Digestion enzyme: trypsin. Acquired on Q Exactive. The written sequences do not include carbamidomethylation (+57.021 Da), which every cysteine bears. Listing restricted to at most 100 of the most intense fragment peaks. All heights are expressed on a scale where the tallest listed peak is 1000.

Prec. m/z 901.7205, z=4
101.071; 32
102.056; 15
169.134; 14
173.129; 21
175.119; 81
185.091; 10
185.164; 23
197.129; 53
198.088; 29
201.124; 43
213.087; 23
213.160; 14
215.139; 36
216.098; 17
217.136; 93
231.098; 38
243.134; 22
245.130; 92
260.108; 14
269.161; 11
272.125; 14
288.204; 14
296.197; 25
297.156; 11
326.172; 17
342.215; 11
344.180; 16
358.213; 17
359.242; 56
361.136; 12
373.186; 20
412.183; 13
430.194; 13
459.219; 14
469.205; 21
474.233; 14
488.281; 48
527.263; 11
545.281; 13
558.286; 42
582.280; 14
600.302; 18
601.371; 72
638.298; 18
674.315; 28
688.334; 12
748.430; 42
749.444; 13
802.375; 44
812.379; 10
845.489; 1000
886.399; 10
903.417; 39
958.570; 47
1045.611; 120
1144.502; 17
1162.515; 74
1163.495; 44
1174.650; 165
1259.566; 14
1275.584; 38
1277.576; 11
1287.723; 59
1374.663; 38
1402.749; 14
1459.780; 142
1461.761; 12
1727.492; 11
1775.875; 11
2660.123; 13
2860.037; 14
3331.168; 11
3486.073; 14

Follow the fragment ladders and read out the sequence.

The 4+ precursor ion, m/z 901.7205, has neutral mass 3602.853 Da.

Stepping through the y ions from the C-terminus, beginning from water plus a proton (19.018):
y1 175.119: +156.101 = R
y2 288.204: +113.085 = L/I
y3 359.242: +71.038 = A
y4 488.281: +129.039 = E
y5 601.371: +113.090 = L/I
y6 748.430: +147.059 = F
y7 845.489: +97.059 = P
y8 958.570: +113.081 = L/I
y9 1045.611: +87.041 = S
y10 1174.650: +129.039 = E
y11 1287.723: +113.073 = L/I
y12 1402.749: +115.026 = D
y13 1459.780: +57.031 = G
The last y ion falls 2144.08 short of MH+, which corresponds to residues left unassigned

We read the b series from the N-terminus, starting from a proton (1.007):
b2 245.130: +244.123 = a gap that may be F + P, or L/I + M (this step gives no order)
b3 373.186: +128.056 = Q
b4 474.233: +101.047 = T
b5 545.281: +71.048 = A
b6 674.315: +129.034 = E
b7 802.375: +128.060 = Q
b8 903.417: +101.042 = T
b? 1162.515: +259.098 = a gap that may be C(+57.02) + V, or M + Q (this step gives no order)
b? 1275.584: +113.069 = L/I
b? 1374.663: +99.079 = V

From b 1374.663, y 1459.780 and the neutral mass: 770.42 = residues left unassigned

From these steps alone: [244.123 Da]QTAEQT[259.098 Da]LV[770.42 Da]GDLESLPFLEALR. Each L may be isoleucine.

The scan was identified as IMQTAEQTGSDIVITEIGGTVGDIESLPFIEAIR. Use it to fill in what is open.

- IM: calculated 244.125, observed 244.123
- GSD: calculated 259.080, observed 259.098
- ITEIGGTV: calculated 770.417, observed 770.42
Whole peptide: calculated 3602.839 Da, measured 3602.853.

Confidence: confident
Assigned peaks: 175.119 -> y1, 288.204 -> y2, 359.242 -> y3, 488.281 -> y4, 601.371 -> y5, 748.430 -> y6, 845.489 -> y7, 958.570 -> y8, 1045.611 -> y9, 1174.650 -> y10, 1287.723 -> y11, 1402.749 -> y12, 1459.780 -> y13, 245.130 -> b2, 373.186 -> b3, 474.233 -> b4, 545.281 -> b5, 674.315 -> b6, 802.375 -> b7, 903.417 -> b8, 1162.515 -> b11, 1275.584 -> b12, 1374.663 -> b13, 342.215 -> y3-NH3, 527.263 -> b5-H2O, 886.399 -> b8-NH3, 1144.502 -> b11-H2O, 217.136 -> a2, 173.129 -> int. TV-CO, 185.164 -> int. IV-CO, 197.129 -> int. IT-H2O, 198.088 -> int. GGT-H2O, 201.124 -> int. TV, 213.087 -> int. TE-H2O, 213.160 -> int. IV, 215.139 -> int. IT, 216.098 -> int. GGT, 231.098 -> int. TE, 243.134 -> int. EI, 260.108 -> int. MQ, 272.125 -> int. VGD, 326.172 -> int. ITE-H2O, 344.180 -> int. ITE, 358.213 -> int. LPF, 361.136 -> int. TGSD, 430.194 -> int. QTAE, 101.071 -> Q immonium, 102.056 -> E immonium